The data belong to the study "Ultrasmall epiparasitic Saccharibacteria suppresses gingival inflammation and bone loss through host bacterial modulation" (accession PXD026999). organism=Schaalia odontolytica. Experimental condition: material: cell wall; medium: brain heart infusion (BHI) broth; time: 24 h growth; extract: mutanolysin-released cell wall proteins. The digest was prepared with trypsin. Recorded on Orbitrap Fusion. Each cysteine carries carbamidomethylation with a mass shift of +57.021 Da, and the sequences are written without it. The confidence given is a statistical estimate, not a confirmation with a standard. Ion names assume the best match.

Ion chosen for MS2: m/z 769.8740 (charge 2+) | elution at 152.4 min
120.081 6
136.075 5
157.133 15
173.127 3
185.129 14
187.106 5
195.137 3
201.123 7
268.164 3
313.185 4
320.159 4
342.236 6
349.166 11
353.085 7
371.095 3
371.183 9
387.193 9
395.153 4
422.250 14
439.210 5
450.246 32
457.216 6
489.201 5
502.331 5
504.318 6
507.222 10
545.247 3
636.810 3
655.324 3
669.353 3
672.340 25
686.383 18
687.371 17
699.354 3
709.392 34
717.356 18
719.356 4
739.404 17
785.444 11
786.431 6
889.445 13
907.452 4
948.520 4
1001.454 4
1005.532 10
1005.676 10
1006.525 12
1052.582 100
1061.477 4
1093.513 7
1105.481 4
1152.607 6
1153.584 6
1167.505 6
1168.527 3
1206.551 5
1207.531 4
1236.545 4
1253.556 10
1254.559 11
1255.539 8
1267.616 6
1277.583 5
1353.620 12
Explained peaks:
686.383 y6
785.444 y7
948.520 y8
1005.532 y9
1152.607 y10
1267.616 y11
669.353 y6-NH3
120.081 imm(F)
136.075 imm(Y)
Potential peptides:
1. GDVDFGYVPNNTIK (good, 90%)
Chemical formula: C69H103N17O23
Calculated mass: 1537.7413 Da
Mass error: -5.1 ppm
Explained intensity: 11%
Neutral mass: 1537.733 Da